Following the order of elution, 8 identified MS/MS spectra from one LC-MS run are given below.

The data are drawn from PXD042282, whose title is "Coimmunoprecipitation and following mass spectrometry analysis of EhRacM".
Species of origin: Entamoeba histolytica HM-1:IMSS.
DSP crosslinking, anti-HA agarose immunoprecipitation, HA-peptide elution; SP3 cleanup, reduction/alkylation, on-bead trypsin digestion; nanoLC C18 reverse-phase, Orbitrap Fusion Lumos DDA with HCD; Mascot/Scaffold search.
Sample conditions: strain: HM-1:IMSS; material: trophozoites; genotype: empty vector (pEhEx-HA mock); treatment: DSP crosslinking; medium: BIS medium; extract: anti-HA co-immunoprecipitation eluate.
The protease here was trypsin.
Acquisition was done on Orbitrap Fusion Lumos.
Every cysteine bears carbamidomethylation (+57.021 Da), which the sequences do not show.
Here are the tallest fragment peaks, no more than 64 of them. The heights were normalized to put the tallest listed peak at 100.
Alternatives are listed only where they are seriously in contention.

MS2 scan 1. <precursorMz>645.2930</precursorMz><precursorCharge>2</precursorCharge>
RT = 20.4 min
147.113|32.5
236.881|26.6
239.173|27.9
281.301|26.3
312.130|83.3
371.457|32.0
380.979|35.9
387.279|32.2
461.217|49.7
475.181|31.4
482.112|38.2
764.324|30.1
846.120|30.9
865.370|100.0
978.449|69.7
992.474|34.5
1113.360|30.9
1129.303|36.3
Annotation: {"y1": 147.113, "y4": 461.217, "y7": 764.324, "y8": 865.370, "y9": 978.449, "b3": 312.130}
Assignment: SSHLTSTDGPCK [0.90]
Bonds covered: 5 of 11; Taxon: Entamoeba histolytica

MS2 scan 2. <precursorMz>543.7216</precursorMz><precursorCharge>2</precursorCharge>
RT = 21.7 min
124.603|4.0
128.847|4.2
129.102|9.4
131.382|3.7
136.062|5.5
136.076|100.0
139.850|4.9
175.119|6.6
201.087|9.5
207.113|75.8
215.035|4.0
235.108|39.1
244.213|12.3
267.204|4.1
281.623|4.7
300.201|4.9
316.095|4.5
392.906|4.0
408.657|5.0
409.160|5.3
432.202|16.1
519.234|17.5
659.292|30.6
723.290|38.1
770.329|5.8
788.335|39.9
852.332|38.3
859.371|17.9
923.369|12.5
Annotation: {"y1": 175.119, "y3": 432.202, "y4": 519.234, "y6": 723.290, "y7": 852.332, "y8": 923.369, "b2": 235.108, "y6-CH4SO": 659.292, "y7-CH4SO": 788.335, "y8-CH4SO": 859.371, "a2": 207.113, "int(AE)": 201.087, "imm. Y": 136.076}
Assignment: YAEGM(+15.99)SPCR [0.99]
Bonds covered: 6 of 8; Taxon: Entamoeba histolytica

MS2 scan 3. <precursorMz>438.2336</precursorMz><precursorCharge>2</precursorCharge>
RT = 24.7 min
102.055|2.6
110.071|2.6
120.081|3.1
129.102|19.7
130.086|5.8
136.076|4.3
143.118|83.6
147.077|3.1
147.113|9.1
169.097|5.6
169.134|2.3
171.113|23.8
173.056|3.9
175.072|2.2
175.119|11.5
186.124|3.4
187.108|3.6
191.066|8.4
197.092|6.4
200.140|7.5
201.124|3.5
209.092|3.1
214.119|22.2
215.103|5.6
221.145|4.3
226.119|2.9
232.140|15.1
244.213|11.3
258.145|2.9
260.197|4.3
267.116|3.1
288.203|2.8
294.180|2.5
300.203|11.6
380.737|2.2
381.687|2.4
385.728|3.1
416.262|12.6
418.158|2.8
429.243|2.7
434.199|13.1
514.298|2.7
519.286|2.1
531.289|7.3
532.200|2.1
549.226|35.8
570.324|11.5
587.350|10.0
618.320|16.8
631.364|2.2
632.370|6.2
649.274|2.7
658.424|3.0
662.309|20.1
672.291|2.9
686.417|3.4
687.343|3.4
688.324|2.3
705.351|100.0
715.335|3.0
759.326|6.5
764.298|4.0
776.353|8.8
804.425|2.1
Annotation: {"y1": 175.119, "y2": 288.203, "y3": 416.262, "y4": 531.289, "y5": 618.320, "y6": 705.351, "y7": 804.425, "b2": 171.113, "b3": 258.145, "y6-H2O": 687.343, "y6-NH3": 688.324, "a2": 143.118, "int(SS-CO)": 147.077, "int(VS-H2O)": 169.097, "int(SS)": 175.072, "int(VS)": 187.108, "int(SSDQ)": 418.158}
Assignment: AVSSDQLR [0.99]
Bonds covered: 7 of 7; Taxon: Entamoeba histolytica
Likely co-fragmented peptide: VNIDSDGR/2 at m/z 438.21, with b2 214.119, y2 232.140, y4 434.199, y5 549.226, y6 662.309, y7 776.353

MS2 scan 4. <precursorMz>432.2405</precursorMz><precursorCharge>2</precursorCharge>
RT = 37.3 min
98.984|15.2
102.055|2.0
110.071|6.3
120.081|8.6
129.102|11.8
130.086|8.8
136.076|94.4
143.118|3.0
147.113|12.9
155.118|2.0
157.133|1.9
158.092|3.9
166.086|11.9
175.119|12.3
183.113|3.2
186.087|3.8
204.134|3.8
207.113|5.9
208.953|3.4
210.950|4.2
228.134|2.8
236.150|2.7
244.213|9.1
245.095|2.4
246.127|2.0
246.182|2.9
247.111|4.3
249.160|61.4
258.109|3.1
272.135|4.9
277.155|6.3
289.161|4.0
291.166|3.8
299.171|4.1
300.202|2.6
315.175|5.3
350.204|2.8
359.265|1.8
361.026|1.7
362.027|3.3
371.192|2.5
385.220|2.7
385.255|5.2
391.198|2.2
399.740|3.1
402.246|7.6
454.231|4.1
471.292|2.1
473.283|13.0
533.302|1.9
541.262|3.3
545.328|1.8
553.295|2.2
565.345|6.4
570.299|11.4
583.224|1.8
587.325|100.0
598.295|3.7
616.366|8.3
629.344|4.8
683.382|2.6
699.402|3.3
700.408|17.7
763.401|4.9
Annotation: {"y1": 175.119, "y2": 289.161, "y3": 402.246, "y4": 473.283, "y5": 587.325, "y6": 700.408, "b2": 277.155, "b3": 391.198, "y1-NH3": 158.092, "y2-NH3": 272.135, "y3-NH3": 385.220, "y5-NH3": 570.299, "y6-NH3": 683.382, "a2": 249.160, "int(NA)": 186.087, "int(IN)": 228.134, "int(INA)": 299.171, "imm. Y": 136.076}
Assignment: YINALNR [0.99]
Bonds covered: 6 of 6; Taxon: Entamoeba histolytica
Likely co-fragmented peptide: VM(+15.99)AADLVK/2 at m/z 431.74, with y1 147.113, y2 246.182, b2 247.111, y3 359.265, y5 545.328, y6 616.366, y7 763.401

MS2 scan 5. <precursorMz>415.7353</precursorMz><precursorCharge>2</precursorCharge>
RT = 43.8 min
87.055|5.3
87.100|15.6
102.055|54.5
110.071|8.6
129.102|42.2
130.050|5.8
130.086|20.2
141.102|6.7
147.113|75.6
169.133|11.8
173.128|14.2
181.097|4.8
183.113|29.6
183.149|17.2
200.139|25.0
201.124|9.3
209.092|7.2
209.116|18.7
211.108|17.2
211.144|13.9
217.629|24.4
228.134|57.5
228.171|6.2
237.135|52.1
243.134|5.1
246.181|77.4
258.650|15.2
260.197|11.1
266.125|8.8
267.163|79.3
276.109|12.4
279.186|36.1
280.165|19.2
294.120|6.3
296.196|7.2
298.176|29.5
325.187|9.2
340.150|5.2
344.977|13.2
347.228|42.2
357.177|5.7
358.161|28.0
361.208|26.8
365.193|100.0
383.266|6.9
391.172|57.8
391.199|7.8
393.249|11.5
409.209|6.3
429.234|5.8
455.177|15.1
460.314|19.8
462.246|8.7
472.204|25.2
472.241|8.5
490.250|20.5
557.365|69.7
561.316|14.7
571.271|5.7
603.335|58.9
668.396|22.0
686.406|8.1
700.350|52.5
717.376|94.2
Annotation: {"y1": 147.113, "y2": 246.181, "y3": 361.208, "y4": 490.250, "y5": 603.335, "y6": 717.376, "b2": 228.134, "y1-H2O": 129.102, "y1-NH3": 130.086, "y2-H2O": 228.171, "y4-H2O": 472.241, "y6-NH3": 700.350, "b2-NH3": 211.108, "a2": 200.139, "int(LED-H2O)": 340.150, "int(NLE)": 357.177, "int(LED)": 358.161, "int(NLED)": 472.204, "imm. N": 87.055, "imm. E": 102.055}
Assignment: INLEDVK [0.98]
Bonds covered: 6 of 6
Likely co-fragmented peptide: VHQPVEPLSIK/3 at m/z 416.24, with b2 237.135, y2 260.197, y3 347.228, b3 365.193, y4 460.314, b4 462.246, y5 557.365, b5 561.316, y6 686.406

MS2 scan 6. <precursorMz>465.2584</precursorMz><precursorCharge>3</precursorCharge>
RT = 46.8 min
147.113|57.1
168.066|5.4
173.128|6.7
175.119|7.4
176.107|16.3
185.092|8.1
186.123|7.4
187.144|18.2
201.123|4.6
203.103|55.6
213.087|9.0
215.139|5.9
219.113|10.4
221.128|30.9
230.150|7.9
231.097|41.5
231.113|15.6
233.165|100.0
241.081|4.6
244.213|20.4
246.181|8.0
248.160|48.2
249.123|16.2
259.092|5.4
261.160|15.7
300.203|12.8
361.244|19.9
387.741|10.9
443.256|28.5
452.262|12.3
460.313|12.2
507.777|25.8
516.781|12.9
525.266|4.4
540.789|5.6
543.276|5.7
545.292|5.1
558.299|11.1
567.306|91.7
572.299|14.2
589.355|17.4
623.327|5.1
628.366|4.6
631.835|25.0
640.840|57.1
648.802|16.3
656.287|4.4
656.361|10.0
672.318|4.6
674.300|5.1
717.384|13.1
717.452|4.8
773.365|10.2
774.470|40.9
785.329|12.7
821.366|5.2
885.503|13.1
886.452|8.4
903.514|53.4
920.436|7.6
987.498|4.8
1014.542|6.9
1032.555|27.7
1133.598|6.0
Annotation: {"y1": 147.113, "y2": 248.160, "y3": 361.244, "y4": 460.313, "y5": 589.355, "y6": 717.452, "y7": 774.470, "y7 2+": 387.741, "y8": 903.514, "y8 2+": 452.262, "y9": 1032.555, "y9 2+": 516.781, "y10": 1133.598, "y10 2+": 567.306, "y11 2+": 640.840, "b2": 261.160, "y2-H2O": 230.150, "y8-H2O": 885.503, "y8-H2O 2+": 443.256, "y9-H2O": 1014.542, "y9-H2O 2+": 507.777, "y10-H2O 2+": 558.299, "y11-H2O 2+": 631.835, "a2": 233.165, "int(GK)": 186.123, "int(LT-CO)": 187.144, "int(TE-CO)": 203.103, "int(TE-H2O)": 213.087, "int(LT)": 215.139, "int(FT-CO)": 221.128, "int(TE)": 231.097, "int(FT-H2O)": 231.113, "int(EE-H2O)": 241.081, "int(FT)": 249.123, "int(EE)": 259.092}
Assignment: LFTEEGKEVLTK [0.99]
Bonds covered: 11 of 11; Taxon: Entamoeba histolytica

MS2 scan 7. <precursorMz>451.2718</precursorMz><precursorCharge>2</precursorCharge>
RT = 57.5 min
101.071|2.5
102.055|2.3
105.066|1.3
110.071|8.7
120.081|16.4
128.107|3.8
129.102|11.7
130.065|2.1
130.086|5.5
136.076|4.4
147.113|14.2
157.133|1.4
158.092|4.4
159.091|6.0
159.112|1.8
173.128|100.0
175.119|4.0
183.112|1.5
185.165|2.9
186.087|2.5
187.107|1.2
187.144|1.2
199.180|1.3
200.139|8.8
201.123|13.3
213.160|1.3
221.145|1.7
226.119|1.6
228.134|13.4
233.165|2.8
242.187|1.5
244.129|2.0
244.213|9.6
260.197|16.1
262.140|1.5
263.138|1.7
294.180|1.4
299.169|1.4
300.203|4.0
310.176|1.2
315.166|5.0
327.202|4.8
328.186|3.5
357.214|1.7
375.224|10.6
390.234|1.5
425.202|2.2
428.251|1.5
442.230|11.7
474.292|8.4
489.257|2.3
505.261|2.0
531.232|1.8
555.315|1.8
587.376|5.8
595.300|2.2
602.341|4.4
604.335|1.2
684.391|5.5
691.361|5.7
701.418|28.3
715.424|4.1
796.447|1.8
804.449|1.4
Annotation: {"y1": 147.113, "y2": 260.197, "y3": 375.224, "y4": 474.292, "y5": 587.376, "y6": 701.418, "b2": 201.123, "b3": 315.166, "b4": 428.251, "y1-H2O": 129.102, "y1-NH3": 130.086, "y2-H2O": 242.187, "y3-H2O": 357.214, "y6-NH3": 684.391, "b2-H2O": 183.112, "a2": 173.128, "int(LV-CO)": 185.165, "int(IN-CO)": 200.139, "int(LV)": 213.160, "int(IN)": 228.134, "int(NLV)": 327.202, "int(LVD)": 328.186, "int(NLVD)": 442.230}
Assignment: SINLVDIK [0.99]
Bonds covered: 6 of 7; Taxon: Entamoeba histolytica

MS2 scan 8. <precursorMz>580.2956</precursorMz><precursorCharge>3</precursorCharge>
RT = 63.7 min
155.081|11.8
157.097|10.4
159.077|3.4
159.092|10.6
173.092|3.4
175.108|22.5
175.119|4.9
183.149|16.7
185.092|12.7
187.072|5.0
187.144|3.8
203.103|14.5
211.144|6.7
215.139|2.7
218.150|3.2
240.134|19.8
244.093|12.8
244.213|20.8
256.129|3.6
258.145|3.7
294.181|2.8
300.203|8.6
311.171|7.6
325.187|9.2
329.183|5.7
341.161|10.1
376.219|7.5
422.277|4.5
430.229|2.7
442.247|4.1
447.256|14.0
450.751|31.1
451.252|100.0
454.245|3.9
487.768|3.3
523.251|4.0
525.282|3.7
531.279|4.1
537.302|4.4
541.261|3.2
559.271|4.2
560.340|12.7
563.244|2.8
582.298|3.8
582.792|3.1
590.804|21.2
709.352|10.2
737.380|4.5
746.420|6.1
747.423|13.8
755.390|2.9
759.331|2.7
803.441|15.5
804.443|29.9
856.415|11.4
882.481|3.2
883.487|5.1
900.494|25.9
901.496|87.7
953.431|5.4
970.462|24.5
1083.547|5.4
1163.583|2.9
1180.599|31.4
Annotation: {"y2": 294.181, "y3": 422.277, "y4": 537.302, "y6": 709.352, "y7": 856.415, "y8": 970.462, "y9": 1083.547, "y10": 1180.599, "y10 2+": 590.804, "b2": 203.103, "b6": 559.271, "y8-NH3": 953.431, "y10-NH3": 1163.583, "b2-H2O": 185.092, "b3-H2O": 256.129, "b6-H2O": 541.261, "a2": 175.108, "a6": 531.279, "int(ADG)": 244.093, "int(PIN)": 325.187}
Assignment: TTADGIPINFGDDKFK [0.99]
Bonds covered: 9 of 15; Taxon: Entamoeba histolytica
Likely co-fragmented peptide: GSIPGWLAGTAK/2 at m/z 579.32, with y2 218.150, b3 258.145, y4 376.219, y5 447.256, y6 560.340, y7 746.420, y8 803.441, y9 900.494